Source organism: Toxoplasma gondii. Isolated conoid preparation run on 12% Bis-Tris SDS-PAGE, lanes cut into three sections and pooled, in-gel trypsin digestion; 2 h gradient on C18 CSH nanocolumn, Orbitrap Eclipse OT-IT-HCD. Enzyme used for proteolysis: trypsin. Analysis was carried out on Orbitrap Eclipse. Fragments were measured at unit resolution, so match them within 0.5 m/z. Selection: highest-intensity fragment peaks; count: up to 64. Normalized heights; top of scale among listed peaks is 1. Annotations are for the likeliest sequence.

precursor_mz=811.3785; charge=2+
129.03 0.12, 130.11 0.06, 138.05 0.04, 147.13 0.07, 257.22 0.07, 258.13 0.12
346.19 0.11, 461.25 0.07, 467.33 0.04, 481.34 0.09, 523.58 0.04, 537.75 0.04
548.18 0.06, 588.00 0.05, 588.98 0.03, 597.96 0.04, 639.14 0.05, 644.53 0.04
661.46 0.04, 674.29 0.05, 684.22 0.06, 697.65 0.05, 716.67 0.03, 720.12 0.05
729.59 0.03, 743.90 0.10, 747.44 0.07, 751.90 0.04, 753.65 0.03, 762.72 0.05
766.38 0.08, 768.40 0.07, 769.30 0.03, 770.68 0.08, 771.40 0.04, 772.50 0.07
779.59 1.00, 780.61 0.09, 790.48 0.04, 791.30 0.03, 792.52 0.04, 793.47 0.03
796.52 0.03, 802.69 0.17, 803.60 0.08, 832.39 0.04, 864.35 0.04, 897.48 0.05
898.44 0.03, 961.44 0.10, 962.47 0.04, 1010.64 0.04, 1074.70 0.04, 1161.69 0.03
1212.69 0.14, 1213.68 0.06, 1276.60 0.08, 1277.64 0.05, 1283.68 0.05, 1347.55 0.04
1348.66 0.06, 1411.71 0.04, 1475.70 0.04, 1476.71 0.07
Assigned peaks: 147.13 y1 +K | 346.19 y3 +AQ | 461.25 y4 +D | 548.18 y5 +S | 661.46 y6 +L | 790.48 y7 +E | 588.00 y10^2+ +RLD | 832.39 b7 | 961.44 b8 +E | 481.34 b8^2+ | 1276.60 b11 +LSD | 1347.55 b12 +A | 1475.70 b13 +Q | 129.03 y1-H2O | 257.22 y2-H2O | 258.13 y2-NH3 | 772.50 y7-H2O | 802.69 parent-H2O^2+ | 962.47 b8 isotope | 1277.64 b11 isotope
Likeliest peptide: AM(ox)NDRLDELSDAQK - near certain, 99%
PTMs: oxidation on M2
Calculated monoisotopic mass: 1620.7413 Da
Error: +0.7 ppm
Share of listed intensity explained: 31%
Cleavages seen: 8 of 13